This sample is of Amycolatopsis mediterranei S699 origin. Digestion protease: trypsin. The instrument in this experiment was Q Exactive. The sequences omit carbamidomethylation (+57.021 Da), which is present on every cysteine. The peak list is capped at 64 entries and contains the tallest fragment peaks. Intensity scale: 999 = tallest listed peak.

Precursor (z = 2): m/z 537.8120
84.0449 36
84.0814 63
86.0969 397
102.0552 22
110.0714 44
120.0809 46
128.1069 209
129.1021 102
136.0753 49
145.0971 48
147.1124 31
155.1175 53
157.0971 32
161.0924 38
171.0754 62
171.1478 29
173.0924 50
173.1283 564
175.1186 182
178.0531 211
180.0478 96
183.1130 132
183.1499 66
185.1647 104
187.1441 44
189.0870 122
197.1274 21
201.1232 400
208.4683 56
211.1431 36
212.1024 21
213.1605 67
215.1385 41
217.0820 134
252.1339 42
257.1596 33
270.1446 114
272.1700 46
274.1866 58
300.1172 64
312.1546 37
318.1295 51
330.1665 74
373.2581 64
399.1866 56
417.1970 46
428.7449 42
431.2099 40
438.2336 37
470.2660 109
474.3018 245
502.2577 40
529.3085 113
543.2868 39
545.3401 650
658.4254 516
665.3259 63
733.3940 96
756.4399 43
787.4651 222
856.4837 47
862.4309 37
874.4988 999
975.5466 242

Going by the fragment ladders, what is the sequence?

The uncharged mass of the precursor at m/z 537.8120 (2+) is 1073.609 Da.

Reading the y ions from the C-terminus, with water plus a proton (19.018) as the start:
y1 175.1186: +156.1008 = R
y2 274.1866: +99.0680 = V
y3 373.2581: +99.0715 = V
y4 474.3018: +101.0437 = T
y5 545.3401: +71.0383 = A
y6 658.4254: +113.0853 = L/I
y7 787.4651: +129.0397 = E
y8 874.4988: +87.0337 = S
y9 975.5466: +101.0478 = T
From the last y ion up to MH+: 99.07 = V

b series, read from the N-terminus, starting from a proton (1.007):
b2 201.1232: +200.1159 = a gap, perhaps L/I + S, or T + V
b4 417.1970: +216.0738 = a gap, perhaps D + T, or E + S

Matched to VTSELATVVR, 1073.608 Da calc. Note that the steps do not separate L from I.

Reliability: 99%
Peak assignments:
| m/z | ion |
|---|---|
| 84.04 | immonium E-18 |
| 86.10 | immonium L/I |
| 102.06 | immonium E |
| 145.10 | int AT-28 |
| 161.09 | int TS-28 |
| 171.08 | int TS-18 |
| 173.09 | int AT |
| 173.13 | a2 |
| 175.12 | y1 |
| 183.11 | b2-18 |
| 189.09 | int TS |
| 201.12 | b2 |
| 217.08 | int SE |
| 257.16 | y2-17 |
| 270.14 | b3-18 |
| 274.19 | y2 |
| 300.12 | int TSE-18 |
| 312.15 | int SEL-18 |
| 318.13 | int TSE |
| 330.17 | int SEL |
| 373.26 | y3 |
| 399.19 | b4-18 |
| 417.20 | b4 |
| 428.74 | y8-18^2 |
| 431.21 | int TSEL |
| 474.30 | y4 |
| 545.34 | y5 |
| 658.43 | y6 |
| 787.47 | y7 |
| 856.48 | y8-18 |
| 874.50 | y8 |
| 975.55 | y9 |